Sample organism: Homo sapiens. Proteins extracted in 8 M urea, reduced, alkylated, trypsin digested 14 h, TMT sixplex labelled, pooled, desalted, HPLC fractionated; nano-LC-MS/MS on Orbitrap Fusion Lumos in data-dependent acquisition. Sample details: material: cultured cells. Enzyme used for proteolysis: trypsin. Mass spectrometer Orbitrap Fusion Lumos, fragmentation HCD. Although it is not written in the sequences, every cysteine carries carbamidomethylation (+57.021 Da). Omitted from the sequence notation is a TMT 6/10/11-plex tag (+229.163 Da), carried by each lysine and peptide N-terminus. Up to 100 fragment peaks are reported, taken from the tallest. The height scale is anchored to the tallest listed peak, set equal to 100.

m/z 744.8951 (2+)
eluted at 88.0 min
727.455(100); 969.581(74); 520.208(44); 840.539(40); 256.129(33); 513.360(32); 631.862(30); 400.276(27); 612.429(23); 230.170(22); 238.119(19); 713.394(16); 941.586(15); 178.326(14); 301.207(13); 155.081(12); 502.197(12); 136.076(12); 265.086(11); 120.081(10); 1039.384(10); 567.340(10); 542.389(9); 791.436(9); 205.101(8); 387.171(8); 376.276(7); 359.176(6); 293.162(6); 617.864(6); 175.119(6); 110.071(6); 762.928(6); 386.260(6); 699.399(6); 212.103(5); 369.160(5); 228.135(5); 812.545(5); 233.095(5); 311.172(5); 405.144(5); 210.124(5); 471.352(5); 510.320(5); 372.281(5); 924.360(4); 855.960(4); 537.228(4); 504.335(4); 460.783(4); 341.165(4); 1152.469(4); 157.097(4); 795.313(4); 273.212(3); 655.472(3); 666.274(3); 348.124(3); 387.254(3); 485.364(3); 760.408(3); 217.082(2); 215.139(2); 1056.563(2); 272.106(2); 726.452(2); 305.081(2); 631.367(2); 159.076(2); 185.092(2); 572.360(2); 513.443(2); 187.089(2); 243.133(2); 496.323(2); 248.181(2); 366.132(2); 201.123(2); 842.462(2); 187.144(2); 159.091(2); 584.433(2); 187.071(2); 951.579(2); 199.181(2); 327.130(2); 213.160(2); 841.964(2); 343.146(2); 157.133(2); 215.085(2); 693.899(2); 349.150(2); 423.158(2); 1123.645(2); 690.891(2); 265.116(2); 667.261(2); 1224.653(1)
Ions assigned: 265.09 [y2 +MD] | 366.13 [y3 +T] | 423.16 [y4 +G] | 520.21 [y5 +P] | 301.21 [b1 +A] | 400.28 [b2 +V] | 513.36 [b3 +L] | 612.43 [b4 +V] | 727.46 [b5 +D] | 840.54 [b6 +L] | 969.58 [b7 +E] | 348.12 [y3-H2O] | 405.14 [y4-H2O] | 502.20 [y5-H2O] | 951.58 [b7-H2O] | 273.21 [a1] | 372.28 [a2] | 485.36 [a3] | 584.43 [a4] | 812.55 [a6] | 941.59 [a7] | 155.08 [internal-PG] | 159.08 [internal-GT] | 205.10 [internal-TM-CO] | 213.16 [internal-VL] | 215.09 [internal-TM-H2O] | 215.14 [internal-LE-CO] | 233.10 [internal-TM] | 238.12 [internal-PGT-H2O] | 243.13 [internal-LE] | 256.13 [internal-PGT] | 387.17 [internal-PGTM] | 230.17 [intact tag]
Rank 1: AVLVDLEPGTMD (confidence 99%)
PTMs: only the fixed ones; Formula: C62[13C]4H110N13[15N]O22S; Calculated monoisotopic mass: 1487.7744 Da; Error: +0.8 ppm; Backbone bonds with an ion: 10 of 11; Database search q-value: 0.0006